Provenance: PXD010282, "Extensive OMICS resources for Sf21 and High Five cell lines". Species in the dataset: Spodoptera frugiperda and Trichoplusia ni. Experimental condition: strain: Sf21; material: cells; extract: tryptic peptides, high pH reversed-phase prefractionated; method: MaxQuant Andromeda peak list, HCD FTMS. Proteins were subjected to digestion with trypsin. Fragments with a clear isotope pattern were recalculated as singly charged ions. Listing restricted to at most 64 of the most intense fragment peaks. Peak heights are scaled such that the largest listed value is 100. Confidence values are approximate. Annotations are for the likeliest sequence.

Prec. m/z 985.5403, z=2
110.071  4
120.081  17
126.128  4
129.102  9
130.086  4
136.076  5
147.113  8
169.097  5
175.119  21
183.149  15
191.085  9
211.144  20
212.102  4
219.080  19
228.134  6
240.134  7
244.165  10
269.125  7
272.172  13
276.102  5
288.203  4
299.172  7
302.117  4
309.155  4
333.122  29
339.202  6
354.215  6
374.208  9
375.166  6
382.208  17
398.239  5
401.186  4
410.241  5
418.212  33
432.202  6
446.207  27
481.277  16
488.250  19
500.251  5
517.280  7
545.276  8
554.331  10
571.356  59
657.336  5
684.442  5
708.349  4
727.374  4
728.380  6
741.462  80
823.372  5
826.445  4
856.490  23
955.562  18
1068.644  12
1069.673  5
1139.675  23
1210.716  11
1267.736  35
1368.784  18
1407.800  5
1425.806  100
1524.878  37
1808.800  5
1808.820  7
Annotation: 175.119 is y1 | 183.149 is internal IP-CO | 191.085 is a2 | 211.144 is internal IP | 212.102 is b3-CH4SO | 219.080 is b2 | 228.134 is internal GGL | 269.125 is b4-CH4SO | 276.102 is b3 | 288.203 is y2 | 299.172 is internal AGGL | 333.122 is b4 | 382.208 is b5-CH4SO | 418.212 is a5 | 446.207 is b5 | 481.277 is b6-CH4SO | 517.280 is a6 | 545.276 is b6 | 554.331 is y5-NH3 | 571.356 is y5 | 684.442 is y6 | 741.462 is y7 | 856.490 is y8 | 955.562 is y9 | 1068.644 is y10 | 1139.675 is y11 | 1210.716 is y12 | 1267.736 is y13 | 1368.784 is y14 | 1407.800 is y15-H2O | 1425.806 is y15 | 1524.878 is y16
Candidates:
* M[Oxidation]AGGLVGTGAALVDGIPSVLR | 99%
Mods: oxidation on M1 | Elemental formula: C85H148N24O27S | Calculated monoisotopic mass: 1969.0666 Da | Intensity explained: 77% | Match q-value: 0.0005 | Peptide ends: one end was not made by the enzyme